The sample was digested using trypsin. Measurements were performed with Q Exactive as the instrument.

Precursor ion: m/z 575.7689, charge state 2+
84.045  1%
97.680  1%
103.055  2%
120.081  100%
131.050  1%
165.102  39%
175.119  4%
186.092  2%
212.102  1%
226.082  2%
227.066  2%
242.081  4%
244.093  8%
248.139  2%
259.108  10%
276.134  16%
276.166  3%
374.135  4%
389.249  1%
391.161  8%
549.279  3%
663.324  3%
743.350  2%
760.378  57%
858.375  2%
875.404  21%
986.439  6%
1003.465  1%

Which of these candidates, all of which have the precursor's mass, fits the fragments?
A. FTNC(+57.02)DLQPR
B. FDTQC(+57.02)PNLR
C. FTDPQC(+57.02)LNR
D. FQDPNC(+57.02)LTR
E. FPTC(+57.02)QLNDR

D; FQDPNC(+57.02)LTR. Compare the matched b and y ions: 2 for A, 2 for B, 2 for C, 10 for D and 2 for E.

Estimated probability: 99%
Interpreted peaks: 175.12 (y1), 276.17 (y2), 389.25 (y3), 549.28 (y4), 663.32 (y5), 760.38 (y6), 875.40 (y7), 1003.47 (y8), 276.13 (b2), 391.16 (b3), 743.35 (y6-NH3), 858.38 (y7-NH3), 986.44 (y8-NH3), 259.11 (b2-NH3), 374.14 (b3-NH3), 248.14 (a2), 212.10 (PN internal), 244.09 (QD internal), 84.05 (immonium Q-NH3), 120.08 (immonium F)